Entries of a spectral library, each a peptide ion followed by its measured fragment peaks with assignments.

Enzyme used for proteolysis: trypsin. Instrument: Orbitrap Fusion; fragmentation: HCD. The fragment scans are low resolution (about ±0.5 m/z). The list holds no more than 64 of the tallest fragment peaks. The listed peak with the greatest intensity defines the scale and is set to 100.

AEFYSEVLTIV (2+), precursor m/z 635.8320
m=118.1 h=16 = y_1
m=120.1 h=19 = immonium F
m=133.0 h=8
m=136.2 h=9 = immonium Y
m=159.1 h=11
m=173.0 h=23 = a_2
m=187.2 h=19
m=197.1 h=6
m=201.1 h=25 = b_2
m=215.2 h=9
m=231.2 h=23 = y_2
m=251.0 h=7
m=272.1 h=6
m=274.1 h=6
m=283.1 h=6
m=296.2 h=6
m=300.2 h=9
m=314.3 h=7
m=316.2 h=7
m=348.2 h=14 = b_3
m=369.2 h=20
m=382.3 h=7
m=387.2 h=18
m=388.0 h=7
m=399.2 h=7
m=409.3 h=7
m=423.3 h=6
m=466.2 h=7
m=472.3 h=11
m=481.5 h=6
m=482.3 h=14
m=483.4 h=11
m=500.3 h=20
m=502.2 h=7
m=509.3 h=12
m=510.4 h=7
m=512.2 h=9
m=527.2 h=9
m=544.3 h=9 = y_5
m=546.3 h=6
m=575.3 h=6
m=592.4 h=8
m=595.4 h=14
m=598.3 h=8 = b_5
m=600.6 h=6
m=601.3 h=6
m=613.4 h=8
m=617.4 h=8
m=618.2 h=10
m=624.3 h=16
m=625.4 h=8
m=626.5 h=9
m=641.4 h=100
m=642.3 h=29
m=709.3 h=11 = b_6-H2O
m=710.4 h=7
m=711.5 h=6
m=727.4 h=11 = b_6
m=728.4 h=8
m=808.4 h=10 = b_7-H2O
m=822.4 h=9
m=826.4 h=17 = b_7
m=827.3 h=6 = b_7 M+1
m=1022.6 h=6 = b_9-H2O
Conf.: high, 99%